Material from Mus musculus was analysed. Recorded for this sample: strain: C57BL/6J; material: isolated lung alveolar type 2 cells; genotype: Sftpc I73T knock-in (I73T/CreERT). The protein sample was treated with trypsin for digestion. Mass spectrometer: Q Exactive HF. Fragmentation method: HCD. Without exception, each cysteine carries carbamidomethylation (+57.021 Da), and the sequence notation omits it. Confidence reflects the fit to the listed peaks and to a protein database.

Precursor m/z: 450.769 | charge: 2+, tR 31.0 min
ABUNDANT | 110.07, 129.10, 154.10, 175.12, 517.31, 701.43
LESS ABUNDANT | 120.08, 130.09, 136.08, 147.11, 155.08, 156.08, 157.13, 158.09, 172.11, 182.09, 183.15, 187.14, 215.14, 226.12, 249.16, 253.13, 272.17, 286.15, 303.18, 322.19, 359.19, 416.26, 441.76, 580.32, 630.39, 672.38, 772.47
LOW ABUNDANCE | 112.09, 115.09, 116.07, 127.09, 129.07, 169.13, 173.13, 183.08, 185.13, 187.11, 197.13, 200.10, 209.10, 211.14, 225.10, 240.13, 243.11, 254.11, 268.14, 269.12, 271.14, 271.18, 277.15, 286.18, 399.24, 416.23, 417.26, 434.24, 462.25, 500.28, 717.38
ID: QAALTIQR
Confidence: very strong, 99%
Modified residues: none
Chemical formula: C38H69N13O12
Calculated mass: 899.5189 Da
Matched intensity: 50%
Backbone bonds with an ion: 7 of 7
Protein match: Unconventional myosin-Va (Myo5c, E9Q1F5)
Position in protein: 781-788
Neutral mass: 899.523 Da
What each peak is:
175.12  y1
303.18  y2
416.26  y3
517.31  y4
630.39  y5
701.43  y6
772.47  y7
200.10  b2
271.14  b3
158.09  y1-NH3
286.15  y2-NH3
399.24  y3-NH3
500.28  y4-NH3
182.09  b2-H2O
183.08  b2-NH3
253.13  b3-H2O
254.11  b3-NH3
172.11  a2
441.76  prec-H2O^2
157.13  AL-CO internal
185.13  AL internal
187.14  LT-CO internal
197.13  LT-H2O internal
215.14  LT internal
286.18  ALT internal
112.09  imm. R-NH3